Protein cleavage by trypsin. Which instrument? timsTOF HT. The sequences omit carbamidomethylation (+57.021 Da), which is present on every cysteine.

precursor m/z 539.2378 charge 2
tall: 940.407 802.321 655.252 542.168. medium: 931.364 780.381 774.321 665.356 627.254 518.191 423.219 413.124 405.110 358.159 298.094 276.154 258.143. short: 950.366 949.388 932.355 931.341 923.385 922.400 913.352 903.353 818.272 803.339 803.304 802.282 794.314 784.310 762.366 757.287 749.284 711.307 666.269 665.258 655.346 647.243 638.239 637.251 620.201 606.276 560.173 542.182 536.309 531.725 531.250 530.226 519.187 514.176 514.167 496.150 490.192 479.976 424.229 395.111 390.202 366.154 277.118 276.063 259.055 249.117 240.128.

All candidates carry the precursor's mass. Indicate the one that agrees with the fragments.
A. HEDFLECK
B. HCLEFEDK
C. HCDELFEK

Final answer: C, HCDELFEK. Matched b and y ions per candidate: 2 for A, 4 for B and 12 for C.

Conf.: firm, 99%
Peak annotations:
276.154 → y2
423.219 → y3
536.309 → y4
665.356 → y5
780.381 → y6
940.407 → y7
298.094 → b2
413.124 → b3
542.168 → b4
655.252 → b5
802.321 → b6
931.364 → b7
258.143 → y2-H2O
762.366 → y6-H2O
922.400 → y7-H2O
923.385 → y7-NH3
395.111 → b3-H2O
784.310 → b6-H2O
913.352 → b7-H2O
514.176 → a4
627.254 → a5
774.321 → a6
276.063 → CD internal
277.118 → FE internal
390.202 → ELF internal
405.110 → CDE internal
518.191 → CDEL internal